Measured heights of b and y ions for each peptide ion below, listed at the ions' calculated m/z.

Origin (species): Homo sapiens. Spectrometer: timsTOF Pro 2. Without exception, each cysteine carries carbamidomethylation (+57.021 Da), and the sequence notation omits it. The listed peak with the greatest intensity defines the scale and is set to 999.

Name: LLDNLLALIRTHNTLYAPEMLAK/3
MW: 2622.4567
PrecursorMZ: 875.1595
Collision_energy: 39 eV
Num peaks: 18
456.245 317 b4
462.274 540 y4
569.329 999 b5
687.417 513 b12++
688.370 437 y6
744.438 415 b13++
753.451 306 b7
759.407 300 y7
822.930 672 y14++
879.472 371 y15++
936.014 420 y16++
968.554 377 b17++
971.533 355 y17++
1028.075 399 y18++
1199.152 393 y21++
1203.664 732 b21++
1239.183 175 b22++
1250.645 726 y11

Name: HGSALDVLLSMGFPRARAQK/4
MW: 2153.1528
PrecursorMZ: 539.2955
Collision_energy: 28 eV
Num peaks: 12
397.214 394 b8++
466.241 310 b5
515.799 713 y9++
581.268 498 b6
581.319 490 y10++
624.835 999 y11++
680.336 398 b7
681.377 732 y12++
737.919 450 y13++
787.453 382 y14++
793.420 366 b8
844.967 299 y15++

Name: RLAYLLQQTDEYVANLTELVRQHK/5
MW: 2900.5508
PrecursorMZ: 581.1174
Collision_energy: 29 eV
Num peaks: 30
284.172 390 y2
309.192 580 b5++
341.230 516 b3
365.734 448 b6++
504.293 308 b4
505.791 311 y8++
544.317 347 b9++
562.333 619 y9++
568.331 412 y4
617.377 398 b5
619.354 501 y10++
654.873 766 y11++
666.351 233 b11++
667.400 469 y5
704.407 999 y12++
730.461 638 b6
747.883 401 b12++
780.484 218 y6
785.939 490 y13++
850.460 380 y14++
858.520 351 b7
907.973 283 y15++
909.526 179 y7
958.497 93 y16++
986.578 269 b8
1010.574 505 y8
1123.658 412 y9
1202.653 247 b10
1237.701 158 y10
1331.695 183 b11

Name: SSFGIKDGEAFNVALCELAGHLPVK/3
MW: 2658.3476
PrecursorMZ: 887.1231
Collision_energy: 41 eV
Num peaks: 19
343.234 570 y3
456.318 638 y4
482.285 61 y9++
562.300 533 y10++
570.272 165 b11++
650.398 337 y6
676.828 736 b13++
712.346 999 b14++
721.436 417 y7
768.888 454 b15++
834.520 306 y8
992.468 380 b10
1084.562 355 y20++
1123.593 650 y10
1139.537 202 b11
1159.068 570 b22++
1236.677 251 y11
1307.714 466 y12
1352.648 533 b13

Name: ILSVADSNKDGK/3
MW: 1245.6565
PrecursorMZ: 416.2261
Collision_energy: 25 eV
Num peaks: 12
227.175 519 b2
319.161 571 y3
417.701 402 y8++
447.256 337 y4
484.313 337 b5
510.751 420 y10++
561.299 130 y5
648.331 346 y6
763.358 705 y7
834.395 999 y8
933.464 43 y9
1020.496 221 y10

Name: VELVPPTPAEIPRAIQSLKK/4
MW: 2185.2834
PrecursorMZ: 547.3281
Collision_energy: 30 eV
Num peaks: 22
229.118 150 b2
275.208 81 y2
342.202 453 b3
441.271 299 b4
475.324 198 y4
520.832 183 y9++
538.324 169 b5
577.374 147 y10++
635.376 147 b6
641.896 228 y11++
677.414 141 y12++
716.466 130 y6
725.941 999 y13++
736.424 231 b7
776.464 144 y14++
787.504 127 y7
824.991 413 y15++
833.477 124 b8
873.517 221 y16++
1040.657 150 y9
1146.641 111 b11
1153.742 104 y10

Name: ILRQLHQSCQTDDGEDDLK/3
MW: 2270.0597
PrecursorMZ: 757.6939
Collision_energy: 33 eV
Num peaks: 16
260.197 999 y2
624.419 177 b5
632.833 734 b10++
676.315 510 y6
683.356 714 b11++
740.870 619 b12++
755.802 890 y13++
761.478 61 b6
791.342 578 y7
798.383 557 b13++
824.331 442 y14++
906.369 163 y8
1006.442 299 b17++
1062.984 347 b18++
1135.475 421 y10
1382.538 347 y12

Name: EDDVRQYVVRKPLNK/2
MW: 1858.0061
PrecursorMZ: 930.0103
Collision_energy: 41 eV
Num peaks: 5
599.388 417 y5
953.625 999 y8
1104.532 739 b9
1116.689 330 y9
1244.747 504 y10

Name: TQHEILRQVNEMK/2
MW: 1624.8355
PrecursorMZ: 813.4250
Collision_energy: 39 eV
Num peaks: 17
278.153 999 y2
367.172 616 b3
407.196 616 y3
496.215 657 b4
521.239 773 y4
620.307 452 y5
722.383 616 b6
748.366 814 y6
878.484 622 b7
904.467 424 y7
1006.543 157 b8
1017.551 274 y8
1105.611 356 b9
1130.635 513 y9
1259.678 383 y10
1348.697 821 b11
1396.737 410 y11

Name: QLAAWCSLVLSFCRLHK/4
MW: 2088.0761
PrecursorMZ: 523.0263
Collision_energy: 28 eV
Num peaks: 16
313.187 354 b3
384.224 335 b4
430.732 372 y6++
474.248 492 y7++
530.790 893 y8++
580.324 999 y9++
636.866 558 y10++
680.382 314 y11++
713.388 175 y5
760.397 802 y12++
817.366 211 b7
860.456 146 y6
924.474 208 y15++
930.450 120 b8
947.488 262 y7
1060.572 219 y8

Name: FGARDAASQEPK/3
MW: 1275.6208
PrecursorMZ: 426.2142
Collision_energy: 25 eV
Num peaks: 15
244.166 555 y2
274.135 581 b5++
432.235 218 b4
501.267 324 y4
536.773 528 y10++
547.262 49 b5
565.283 999 y11++
565.765 502 b11++
588.299 382 y5
618.299 533 b6
659.336 435 y6
689.337 395 b7
730.373 324 y7
776.369 258 b8
904.427 528 b9

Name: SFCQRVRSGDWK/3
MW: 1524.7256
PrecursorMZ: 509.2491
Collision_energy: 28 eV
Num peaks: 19
235.108 21 b2
333.192 226 y2
395.138 14 b3
424.225 18 y7++
467.737 26 b7++
502.275 22 y8++
511.253 2 b8++
523.197 13 b4
539.764 21 b9++
566.305 22 y9++
592.273 12 y5
597.278 999 b10++
646.320 34 y10++
679.298 14 b5
690.317 97 b11++
719.854 36 y11++
748.374 12 y6
778.366 16 b6
847.442 12 y7

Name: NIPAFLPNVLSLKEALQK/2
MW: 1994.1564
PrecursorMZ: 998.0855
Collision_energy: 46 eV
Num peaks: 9
388.255 730 y3
543.293 999 b5
588.335 596 y5
656.377 711 b6
716.430 768 y6
916.546 355 y8
1029.630 605 y9
1079.625 932 b10
1339.794 874 y12